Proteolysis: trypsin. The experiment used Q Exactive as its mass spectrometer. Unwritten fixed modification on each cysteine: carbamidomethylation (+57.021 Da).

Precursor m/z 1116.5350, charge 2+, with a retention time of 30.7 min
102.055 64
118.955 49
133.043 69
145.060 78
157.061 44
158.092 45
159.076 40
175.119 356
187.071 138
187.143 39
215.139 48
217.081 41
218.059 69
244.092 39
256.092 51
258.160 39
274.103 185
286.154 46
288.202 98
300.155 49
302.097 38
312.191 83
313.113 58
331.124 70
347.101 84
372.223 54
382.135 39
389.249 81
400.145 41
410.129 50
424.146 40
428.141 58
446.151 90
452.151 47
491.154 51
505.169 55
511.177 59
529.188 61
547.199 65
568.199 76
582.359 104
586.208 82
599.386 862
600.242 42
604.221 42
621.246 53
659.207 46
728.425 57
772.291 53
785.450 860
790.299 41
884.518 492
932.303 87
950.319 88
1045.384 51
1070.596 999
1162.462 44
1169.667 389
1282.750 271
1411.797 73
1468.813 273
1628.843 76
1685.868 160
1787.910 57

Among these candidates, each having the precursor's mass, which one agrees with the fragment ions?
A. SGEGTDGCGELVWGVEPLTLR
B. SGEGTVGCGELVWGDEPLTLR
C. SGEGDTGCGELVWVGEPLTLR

C = SGEGDTGCGELVWVGEPLTLR. Count of matched b and y ions: 20 for A, 8 for B and 22 for C.

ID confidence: confident, 99%
Fragment assignments:
102.055,imm(E)
133.043,imm(C(cam))
145.060,b_2
158.092,y_1-NH3
159.076,int TG
175.119,y_1
187.071,int GE
187.143,int LT-CO
215.139,int LT
217.081,int DT
218.059,int GC
244.092,int GEG
256.092,b_3-H2O
258.160,int VW-CO
274.103,b_3
286.154,int VW
288.202,y_2
300.155,int GEL
302.097,int EGD
312.191,int PLT
313.113,b_4-H2O
331.124,b_4
347.101,int CGE
372.223,y_3-NH3
389.249,y_3
428.141,b_5-H2O
446.151,b_5
529.188,b_6-H2O
547.199,b_6
582.359,y_5-NH3
586.208,b_7-H2O
599.386,y_5
604.221,b_7
728.425,y_6
785.450,y_7
884.518,y_8
932.303,b_10-H2O
950.319,b_10
1045.384,b_11-H2O
1070.596,y_9
1162.462,b_12
1169.667,y_10
1282.750,y_11
1411.797,y_12
1468.813,y_13
1628.843,y_14
1685.868,y_15